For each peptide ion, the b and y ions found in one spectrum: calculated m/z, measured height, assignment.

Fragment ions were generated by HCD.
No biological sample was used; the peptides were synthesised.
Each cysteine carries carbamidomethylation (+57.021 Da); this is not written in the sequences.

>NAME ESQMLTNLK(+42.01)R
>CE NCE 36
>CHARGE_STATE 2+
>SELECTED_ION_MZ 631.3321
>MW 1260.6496
[175.119,210] <y1>
[217.082,20] <b2>
[345.140,150] <b3>
[345.224,110] <y2>
[458.309,110] <y3>
[476.181,30] <b4>
[572.352,310] <y4>
[673.399,999] <y5>
[786.483,729] <y6>
[917.524,539] <y7>
[1045.582,80] <y8>
[1132.614,20] <y9>

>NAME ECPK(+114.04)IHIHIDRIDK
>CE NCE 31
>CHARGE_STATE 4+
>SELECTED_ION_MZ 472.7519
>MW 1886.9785
[147.113,80] <y1>
[290.081,100] <b2>
[299.503,10] <y7+++>
[382.884,40] <y9+++>
[420.579,20] <y10+++>
[448.751,300] <y7++>
[501.291,20] <y11+++>
[505.293,100] <y8++>
[531.325,20] <y4>
[533.642,999] <y12+++>
[573.823,90] <y9++>
[581.298,20] <b13+++>
[586.986,40] <y13+++>
[630.365,90] <y10++>
[646.352,100] <y5>
[751.434,70] <y11++>
[759.436,200] <y6>
[896.495,100] <y7>
[1009.579,30] <y8>

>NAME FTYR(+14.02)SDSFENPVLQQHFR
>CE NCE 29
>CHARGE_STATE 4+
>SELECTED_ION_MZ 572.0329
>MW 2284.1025
[175.119,60] <y1>
[230.127,10] <y3++>
[249.123,150] <b2>
[322.187,140] <y2>
[342.194,200] <y8+++>
[358.185,50] <y5++>
[380.209,20] <y9+++>
[414.727,200] <y6++>
[436.201,20] <b7++>
[459.246,150] <y3>
[464.262,140] <y7++>
[509.735,20] <b8++>
[512.788,999] <y8++>
[569.809,310] <y9++>
[574.256,70] <b9++>
[587.305,180] <y4>
[625.315,90] <y15+++>
[631.278,100] <b10++>
[634.331,130] <y10++>
[679.669,180] <y16+++>
[713.352,140] <y17+++>
[715.363,340] <y5>
[751.381,20] <y12++>
[784.362,110] <b6>
[828.448,639] <y6>
[871.394,360] <b7>
[927.516,110] <y7>
[1018.463,240] <b8>
[1024.569,120] <y8>
[1147.505,200] <b9>
[1261.548,50] <b10>

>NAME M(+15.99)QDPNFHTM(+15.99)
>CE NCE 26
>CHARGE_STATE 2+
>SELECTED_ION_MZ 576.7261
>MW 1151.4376
[166.053,120] <y1>
[267.101,120] <y2>
[276.101,420] <b2>
[381.666,90] <y6++>
[391.128,420] <b3>
[404.160,120] <y3>
[439.179,10] <y7++>
[494.203,60] <b8++>
[503.208,20] <y8++>
[551.228,70] <y4>
[602.224,20] <b5>
[665.271,50] <y5>
[749.292,30] <b6>
[762.324,999] <y6>
[877.351,559] <y7>
[886.351,50] <b7>
[987.399,30] <b8>
[1005.409,50] <y8>

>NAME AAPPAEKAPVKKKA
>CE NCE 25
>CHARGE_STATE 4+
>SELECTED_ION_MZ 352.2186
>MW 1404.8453
[143.081,120] <b2>
[218.150,30] <y2>
[335.734,100] <y6++>
[346.245,20] <y3>
[371.253,40] <y7++>
[389.580,200] <y11+++>
[421.931,999] <y12+++>
[435.300,10] <y8++>
[445.610,20] <y13+++>
[474.340,30] <y4>
[499.821,10] <y9++>
[535.340,50] <y10++>
[573.408,10] <y5>
[583.866,350] <y11++>
[670.461,60] <y6>
[741.498,20] <y7>

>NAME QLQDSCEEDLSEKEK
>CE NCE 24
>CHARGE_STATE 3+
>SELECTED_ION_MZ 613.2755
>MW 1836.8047
[147.113,30] <y1>
[242.150,110] <b2>
[276.155,10] <y2>
[310.666,20] <y5++>
[367.208,40] <y6++>
[370.208,20] <b3>
[404.250,40] <y3>
[424.722,40] <y7++>
[489.243,50] <y8++>
[533.293,20] <y4>
[553.764,60] <y9++>
[572.267,10] <b5>
[620.325,100] <y5>
[633.780,210] <y10++>
[677.296,440] <y11++>
[732.298,20] <b6>
[733.409,50] <y6>
[734.809,999] <y12++>
[781.836,60] <b13++>
[798.838,549] <y13++>
[846.357,10] <b14++>
[848.436,60] <y7>
[855.380,100] <y14++>
[861.341,10] <b7>
[977.479,30] <y8>
[1105.410,10] <b9>
[1106.521,20] <y9>

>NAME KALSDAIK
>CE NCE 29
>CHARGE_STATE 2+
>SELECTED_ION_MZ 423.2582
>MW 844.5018
[147.113,912] <y1>
[200.139,105] <b2>
[258.145,70] <b5++>
[260.197,210] <y2>
[313.223,53] <b3>
[331.234,263] <y3>
[446.261,70] <y4>
[515.282,158] <b5>
[533.293,333] <y5>
[586.320,421] <b6>
[646.377,649] <y6>
[699.404,281] <b7>
[717.414,999] <y7>

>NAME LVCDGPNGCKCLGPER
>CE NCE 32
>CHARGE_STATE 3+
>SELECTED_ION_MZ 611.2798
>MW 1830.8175
[175.119,94] <y1>
[213.160,198] <b2>
[373.190,31] <b3>
[401.214,83] <y3>
[458.236,239] <y4>
[510.242,21] <y8++>
[538.752,31] <y9++>
[571.320,83] <y5>
[595.774,31] <y10++>
[644.300,135] <y11++>
[672.811,739] <y12++>
[730.324,270] <y13++>
[731.350,239] <y6>
[756.334,10] <b7>
[810.340,999] <y14++>
[859.445,73] <y7>
[859.874,156] <y15++>
[1019.476,31] <y8>
[1076.498,83] <y9>
[1190.541,21] <y10>
[1287.593,21] <y11>
[1344.615,21] <y12>

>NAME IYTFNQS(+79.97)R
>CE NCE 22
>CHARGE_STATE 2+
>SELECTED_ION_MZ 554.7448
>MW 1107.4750
[175.119,30] <y1>
[277.155,500] <b2>
[342.117,20] <y2>
[378.202,140] <b3>
[416.671,120] <y6++>
[470.176,20] <y3>
[498.203,130] <y7++>
[525.271,10] <b4>
[584.219,120] <y4>
[639.314,10] <b5>
[731.287,190] <y5>
[832.335,999] <y6>
[995.398,140] <y7>

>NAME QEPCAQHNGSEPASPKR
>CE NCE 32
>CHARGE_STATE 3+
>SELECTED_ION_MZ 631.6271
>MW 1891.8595
[175.119,80] <y1>
[258.108,140] <b2>
[328.198,310] <y6++>
[355.161,30] <b3>
[400.267,120] <y3>
[487.299,120] <y4>
[558.336,80] <y5>
[590.297,70] <y11++>
[655.389,609] <y6>
[689.845,110] <y13++>
[769.860,100] <y14++>
[784.431,70] <y7>
[818.386,999] <y15++>
[871.463,30] <y8>
[928.485,140] <y9>
[1042.528,140] <y10>
[1179.587,70] <y11>
[1378.682,30] <y13>